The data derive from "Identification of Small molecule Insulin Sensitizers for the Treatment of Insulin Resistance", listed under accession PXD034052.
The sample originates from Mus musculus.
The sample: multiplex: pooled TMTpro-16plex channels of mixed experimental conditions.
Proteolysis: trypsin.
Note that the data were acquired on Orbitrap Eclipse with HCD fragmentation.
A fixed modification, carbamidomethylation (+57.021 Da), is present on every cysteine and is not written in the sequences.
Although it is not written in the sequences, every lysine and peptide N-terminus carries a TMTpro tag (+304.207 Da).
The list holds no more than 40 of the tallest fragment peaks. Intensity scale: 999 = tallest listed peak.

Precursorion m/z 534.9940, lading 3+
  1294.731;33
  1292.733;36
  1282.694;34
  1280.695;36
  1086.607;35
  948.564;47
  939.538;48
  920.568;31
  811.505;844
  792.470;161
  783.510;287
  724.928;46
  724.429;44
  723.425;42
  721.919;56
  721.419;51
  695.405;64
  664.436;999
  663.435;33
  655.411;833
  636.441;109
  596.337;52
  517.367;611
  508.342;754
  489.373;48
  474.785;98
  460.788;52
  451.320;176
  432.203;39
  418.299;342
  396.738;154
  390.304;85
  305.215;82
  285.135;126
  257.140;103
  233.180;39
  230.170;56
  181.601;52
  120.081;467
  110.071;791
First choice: LVFFHFGK
Probability: 99%
Modified residues: only the fixed ones
Precursor error: +1.4 ppm
From protein: DnaJ homolog subfamily C member 10 (Dnajc10, Q9DC23)
Position in protein: 368-375
Taxon: Mus musculus
Neutral mass: 1601.960 Da
Peak identities:
b3 664.436
b4 811.505
y3 655.411
imm H 110.071
y2 508.342
b2 517.367
imm F 120.081
b1 418.299
a4 783.510
y1 451.320
y4 792.470
y4²⁺ 396.738
FH internal 285.135
a3 636.441
FH-CO internal 257.140
b5²⁺ 474.785
a1 390.304
tag ion 305.215
y5 939.538
a2 489.373
b5 948.564
FFH internal 432.203
y6 1086.607
a5 920.568